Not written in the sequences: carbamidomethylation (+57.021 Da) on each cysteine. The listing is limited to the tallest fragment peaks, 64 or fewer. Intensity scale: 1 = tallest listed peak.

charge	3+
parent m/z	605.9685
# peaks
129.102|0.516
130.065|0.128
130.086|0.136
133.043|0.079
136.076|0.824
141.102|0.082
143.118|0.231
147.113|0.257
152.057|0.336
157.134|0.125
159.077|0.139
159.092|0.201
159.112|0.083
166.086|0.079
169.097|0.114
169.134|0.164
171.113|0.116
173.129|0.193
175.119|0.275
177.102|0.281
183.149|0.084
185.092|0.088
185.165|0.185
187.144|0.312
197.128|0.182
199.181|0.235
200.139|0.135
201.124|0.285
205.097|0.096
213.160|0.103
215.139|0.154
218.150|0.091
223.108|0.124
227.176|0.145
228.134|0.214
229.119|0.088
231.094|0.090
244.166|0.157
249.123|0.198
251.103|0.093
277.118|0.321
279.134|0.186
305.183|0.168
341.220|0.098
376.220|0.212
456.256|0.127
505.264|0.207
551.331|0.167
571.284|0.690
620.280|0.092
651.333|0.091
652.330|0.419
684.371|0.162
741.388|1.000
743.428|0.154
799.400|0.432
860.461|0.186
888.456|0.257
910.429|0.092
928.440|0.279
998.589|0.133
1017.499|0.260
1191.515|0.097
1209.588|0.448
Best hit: RLADDLGFEFFEASAK (99%)
Chemical formula: C83H122N20O26; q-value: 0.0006
Identified fragments:
b7+	741.39
b5+	571.28
y1-H2O+	129.10
y7+	799.40
y6+	652.33
y2-NH3+	201.12
y8+	928.44
b9+	1017.50
y1+	147.11
b8+	888.46
y4+	376.22
y5+	505.26
a8+	860.46
y3+	305.18
b6+	684.37
y1-NH3+	130.09
y2-H2O+	200.14
b4+	456.26
y8-H2O+	910.43
y2+	218.15

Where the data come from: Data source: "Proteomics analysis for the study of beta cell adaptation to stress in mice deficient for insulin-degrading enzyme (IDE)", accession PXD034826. Organism of origin: Mus musculus. Proteolytic enzyme: trypsin. Source instrument: timsTOF. The peak lists were processed by MaxQuant, which moves fragments of known charge to their 1+ m/z.